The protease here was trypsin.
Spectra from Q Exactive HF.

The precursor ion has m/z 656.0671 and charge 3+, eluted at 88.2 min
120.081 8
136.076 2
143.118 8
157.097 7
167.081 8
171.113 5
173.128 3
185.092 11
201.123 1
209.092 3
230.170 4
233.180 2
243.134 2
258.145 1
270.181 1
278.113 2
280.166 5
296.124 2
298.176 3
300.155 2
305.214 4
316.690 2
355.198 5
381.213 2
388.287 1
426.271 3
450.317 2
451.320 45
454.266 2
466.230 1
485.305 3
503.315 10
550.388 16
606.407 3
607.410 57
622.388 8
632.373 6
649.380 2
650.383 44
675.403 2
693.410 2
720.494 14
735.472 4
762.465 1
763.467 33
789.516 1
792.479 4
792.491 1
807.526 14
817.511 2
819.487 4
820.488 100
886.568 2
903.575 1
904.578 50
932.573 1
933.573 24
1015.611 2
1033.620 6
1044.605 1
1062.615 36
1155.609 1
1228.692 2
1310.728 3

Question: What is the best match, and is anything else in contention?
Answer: (tmtpro)-PTFIGIEPSLGVK(tmtpro), probability 99%

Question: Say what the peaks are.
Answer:
m/z 120.081: immonium F
m/z 143.118: internal IG-CO
m/z 157.097: internal GV
m/z 167.081: internal PS-H2O
m/z 171.113: internal IG
m/z 173.128: internal SL-CO
m/z 185.092: internal PS
m/z 201.123: internal SL
m/z 243.134: internal IE
m/z 258.145: internal SLG
m/z 270.181: internal LGV
m/z 280.166: internal PSL-H2O
m/z 298.176: internal PSL
m/z 300.155: internal GIE
m/z 305.214: cleaved tag
m/z 355.198: internal PSLG
m/z 451.320: y1
m/z 454.266: internal PSLGV
m/z 485.305: b2-H2O
m/z 503.315: b2
m/z 550.388: y2
m/z 607.410: y3
m/z 622.388: a3
m/z 632.373: b3-H2O
m/z 650.383: b3
m/z 720.494: y4
m/z 735.472: a4
m/z 763.467: b4
m/z 789.516: y5-H2O
m/z 792.491: a5
m/z 807.526: y5
m/z 820.488: b5
m/z 886.568: y6-H2O
m/z 904.578: y6
m/z 933.573: b6
m/z 1015.611: y7-H2O
m/z 1033.620: y7
m/z 1044.605: b7-H2O
m/z 1062.615: b7
m/z 1228.692: b9-H2O

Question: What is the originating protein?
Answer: Branched-chain-amino-acid aminotransferase, cytosolic (Bcat1, P54690), residues 189 to 201 (shared; other genes: 1).